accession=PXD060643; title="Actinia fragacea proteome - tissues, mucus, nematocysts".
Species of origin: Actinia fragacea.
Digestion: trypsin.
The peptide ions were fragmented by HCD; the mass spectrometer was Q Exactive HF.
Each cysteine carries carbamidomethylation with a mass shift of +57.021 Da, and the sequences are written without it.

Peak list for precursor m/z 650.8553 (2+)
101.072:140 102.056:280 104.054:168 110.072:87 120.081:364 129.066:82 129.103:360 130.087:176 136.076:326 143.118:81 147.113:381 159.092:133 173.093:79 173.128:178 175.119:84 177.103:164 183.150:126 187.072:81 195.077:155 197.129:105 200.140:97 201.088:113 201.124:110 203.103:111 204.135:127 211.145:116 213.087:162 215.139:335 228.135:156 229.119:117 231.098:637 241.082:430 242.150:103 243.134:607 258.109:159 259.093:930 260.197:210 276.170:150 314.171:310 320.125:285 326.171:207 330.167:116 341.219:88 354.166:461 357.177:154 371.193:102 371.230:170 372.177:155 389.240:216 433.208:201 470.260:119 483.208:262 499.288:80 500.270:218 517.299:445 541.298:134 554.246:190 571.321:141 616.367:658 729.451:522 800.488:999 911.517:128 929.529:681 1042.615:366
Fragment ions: y_1 +K = 147.113, y_2 +I = 260.197, y_3 +E = 389.240, y_4 +Q = 517.299, y_5 +V = 616.367, y_6 +L = 729.451, y_7 +A = 800.488, y_8 +E = 929.529, y_9 +L = 1042.615, b_2 +EE = 259.093, b_3 +L = 372.177, y_1-H2O = 129.103, y_1-NH3 = 130.087, y_3-H2O = 371.230, y_4-H2O = 499.288, y_4-NH3 = 500.270, y_8-H2O = 911.517, b_2-H2O = 241.082, b_3-H2O = 354.166, b_4-H2O = 483.208, b_5-H2O = 554.246, a_1 = 102.056, a_2 = 231.098, int EA-CO = 173.093, int VQ-CO = 200.140, int EA = 201.088, int EL-CO = 215.139, int VQ = 228.135, int EL = 243.134, int QE = 258.109, int LEA = 314.171, int LVQ = 341.219, int VQE = 357.177, int QEI = 371.193, int LVQE = 470.260, imm Q = 101.072
Matches: {"EELEALVQEIK": "confident, 99%"}
Formula: C57H97N13O21; Intensity explained: 73%; Backbone bonds with an ion: 9 of 10; From protein: Proteasome subunit alpha type (LOC116305451, A0A6P8IZM9); Stretches of unproven order: none